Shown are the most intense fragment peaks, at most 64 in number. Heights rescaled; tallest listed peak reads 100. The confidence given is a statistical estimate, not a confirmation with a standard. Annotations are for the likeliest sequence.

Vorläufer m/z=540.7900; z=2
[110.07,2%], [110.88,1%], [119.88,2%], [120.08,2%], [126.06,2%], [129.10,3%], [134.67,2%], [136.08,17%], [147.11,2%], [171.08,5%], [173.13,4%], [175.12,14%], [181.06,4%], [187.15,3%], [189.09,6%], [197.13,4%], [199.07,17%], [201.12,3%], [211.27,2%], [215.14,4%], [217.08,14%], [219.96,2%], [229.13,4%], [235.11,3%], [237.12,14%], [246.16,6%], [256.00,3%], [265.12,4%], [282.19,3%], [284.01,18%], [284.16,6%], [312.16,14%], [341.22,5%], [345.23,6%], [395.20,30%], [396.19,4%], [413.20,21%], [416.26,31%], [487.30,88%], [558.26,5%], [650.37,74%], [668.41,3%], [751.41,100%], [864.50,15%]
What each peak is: 136.08 (imm(Y)), 173.13 (int(SI-CO)), 175.12 (y1), 187.15 (int(IT-CO)), 189.09 (a2), 197.13 (int(IT-H2O)), 199.07 (b2-H2O), 201.12 (int(SI)), 215.14 (int(IT)), 217.08 (b2), 229.13 (y2-NH3), 235.11 (int(YA)), 237.12 (int(TY-CO)), 246.16 (y2), 265.12 (int(TY)), 312.16 (b3-H2O), 345.23 (y3), 413.20 (b4-H2O), 416.26 (y4), 487.30 (y5), 650.37 (y6), 751.41 (y7), 864.50 (y8)
Ranking:
- ESITYAAVAR [99%]
Modified residues: none
Calculated monoisotopic mass: 1079.5611 Da
Backbone bonds with an ion: 8 of 9
Protein match: Leukocyte-associated immunoglobulin-like receptor 1 (LAIR1, Q6GTX8)
Protein's organism: Homo sapiens
Neutral mass: 1079.565 Da

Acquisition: The biological source of the sample is Homo sapiens. MS/MS fragmentation: HCD.